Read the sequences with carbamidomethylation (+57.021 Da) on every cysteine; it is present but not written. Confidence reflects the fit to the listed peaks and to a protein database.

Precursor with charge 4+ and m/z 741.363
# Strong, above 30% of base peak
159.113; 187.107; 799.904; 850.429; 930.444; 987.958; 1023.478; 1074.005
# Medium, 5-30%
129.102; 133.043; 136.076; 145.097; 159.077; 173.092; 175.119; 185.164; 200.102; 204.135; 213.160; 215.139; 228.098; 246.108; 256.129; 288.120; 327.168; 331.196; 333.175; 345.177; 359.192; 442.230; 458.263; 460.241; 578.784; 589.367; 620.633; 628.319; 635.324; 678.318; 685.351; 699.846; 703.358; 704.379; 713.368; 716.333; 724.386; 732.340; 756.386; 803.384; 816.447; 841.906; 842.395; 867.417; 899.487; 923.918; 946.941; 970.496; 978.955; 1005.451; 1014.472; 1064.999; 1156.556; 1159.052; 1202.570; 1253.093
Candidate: VSSALTSGLTADCTSLEIGEHEDKKEGK, 0.99
Mods: only the fixed ones
Chemical formula: C122H204N34O49S
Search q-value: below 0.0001
Neutral mass: 2961.423 Da
Residues the ladder does not order: V1-S2, S3-A4, G19-E20, H21-D23, G27-K28
Identified fragments: 129.102 [y1-H2O], 133.043 [C(cam) immonium], 145.097 [int. TA-CO], 159.077 [int. SA], 159.113 [a2], 173.092 [int. TA], 187.107 [b2], 204.135 [y2], 215.139 [int. LT], 228.098 [int. SSA-H2O], 246.108 [int. SSA], 256.129 [b3-H2O], 288.120 [int. TAD], 327.168 [b4-H2O], 333.175 [y3], 345.177 [b4], 359.192 [int. SSAL], 458.263 [b5], 578.784 [y10++], 589.367 [y5], 620.633 [y16+++], 635.324 [y11++], 685.351 [b8-H2O], 699.846 [y12++], 703.358 [b8], 716.333 [y19+++], 756.386 [y13++], 799.904 [y14++], 816.447 [b9], 850.429 [y15++], 899.487 [b10-H2O], 930.444 [y16++], 970.496 [y8], 978.955 [y17-H2O++], 987.958 [y17++], 1014.472 [y18-H2O++], 1023.478 [y18++], 1064.999 [y19-H2O++], 1074.005 [y19++], 1156.556 [y10], 1159.052 [y21++], 1202.570 [y22++], 1253.093 [y23++]

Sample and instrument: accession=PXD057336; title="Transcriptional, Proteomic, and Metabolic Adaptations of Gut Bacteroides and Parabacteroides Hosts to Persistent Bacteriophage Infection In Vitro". The study asks how gut Bacteroides and Parabacteroides hosts adapt to persistent phage infection (crAss-like and other phages), allowing phage and host to coexist. Four phage-host pairs were serially co-cultured with phage, or without phage as controls, for 5 days in FAB medium, with 4 biological replicates each. Cell pellets and culture supernatants were collected at mid-log phase on day 5 for proteomics. Protein digestion was performed with trypsin. How were the spectra acquired? On Orbitrap Exploris 480, using HCD.